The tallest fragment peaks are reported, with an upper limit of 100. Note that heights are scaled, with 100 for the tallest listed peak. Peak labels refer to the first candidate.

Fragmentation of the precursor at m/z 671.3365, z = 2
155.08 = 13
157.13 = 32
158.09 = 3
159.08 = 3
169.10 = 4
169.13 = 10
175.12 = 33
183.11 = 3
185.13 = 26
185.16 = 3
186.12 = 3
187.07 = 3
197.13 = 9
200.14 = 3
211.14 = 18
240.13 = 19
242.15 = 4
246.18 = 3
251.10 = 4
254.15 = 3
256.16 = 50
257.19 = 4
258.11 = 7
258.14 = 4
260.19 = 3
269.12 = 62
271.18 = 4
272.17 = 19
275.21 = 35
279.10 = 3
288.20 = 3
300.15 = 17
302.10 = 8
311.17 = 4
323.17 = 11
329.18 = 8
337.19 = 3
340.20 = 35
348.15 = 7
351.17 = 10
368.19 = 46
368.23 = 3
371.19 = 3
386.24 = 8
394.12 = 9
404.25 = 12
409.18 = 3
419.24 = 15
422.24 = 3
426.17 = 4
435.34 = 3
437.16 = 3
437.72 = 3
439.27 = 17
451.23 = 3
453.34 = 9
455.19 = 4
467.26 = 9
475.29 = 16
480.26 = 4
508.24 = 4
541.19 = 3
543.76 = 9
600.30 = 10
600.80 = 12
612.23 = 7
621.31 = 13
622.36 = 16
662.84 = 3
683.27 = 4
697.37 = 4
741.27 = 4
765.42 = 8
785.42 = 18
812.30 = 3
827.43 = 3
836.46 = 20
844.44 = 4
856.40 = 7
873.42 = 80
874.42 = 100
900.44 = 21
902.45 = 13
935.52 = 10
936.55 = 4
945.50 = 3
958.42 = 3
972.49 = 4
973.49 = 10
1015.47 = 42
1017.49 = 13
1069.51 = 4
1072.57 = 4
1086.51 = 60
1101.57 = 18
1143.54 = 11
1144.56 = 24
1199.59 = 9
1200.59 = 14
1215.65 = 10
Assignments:
y(2) 275.21
y(3) 404.25
y(4) 475.29
y(5) 622.36
y(6) 785.42
y(7) 900.44
y(8) 1015.47
y(8)²⁺ 508.24
y(9) 1086.51
y(9)²⁺ 543.76
y(10) 1199.59
y(10)²⁺ 600.30
b(3) 256.16
y(2)-H2O 257.19
y(3)-H2O 386.24
internal LAD 300.15
internal ADD 302.10
internal AEK-H2O 311.17
internal AEK 329.18
internal FAE 348.15
internal ALAD 371.19
internal DDY 394.12
internal DYF 426.17
internal DDYF 541.19
y(10)²⁺+i 600.80
Putative IDs: {"AALADDYFAEKK": "99%"}
Mods: none
Formula: C61H92N14O20
Calculated mass: 1340.6612 Da
Error: -2.1 ppm
Bond coverage: 9 of 11
Further peaks fit a co-eluting peptide: VPGNVPNQDMLR, 2+, precursor 670.34. Ions: y(1) 175.12, b(2) 197.13, b(3) 254.15, y(2) 288.20, b(4) 368.19, y(3) 419.24, b(5) 467.26, y(7) 873.42, y(8) 972.49

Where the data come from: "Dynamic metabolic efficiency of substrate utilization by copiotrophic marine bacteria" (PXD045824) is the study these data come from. Species in the dataset: Alteromonas macleodii and Ruegeria pomeroyi DSS-3. Conditions of this sample: strain: DSS-3; material: cells; medium: acetate. The peptides result from digestion with trypsin. The mass spectrometer was Orbitrap Fusion.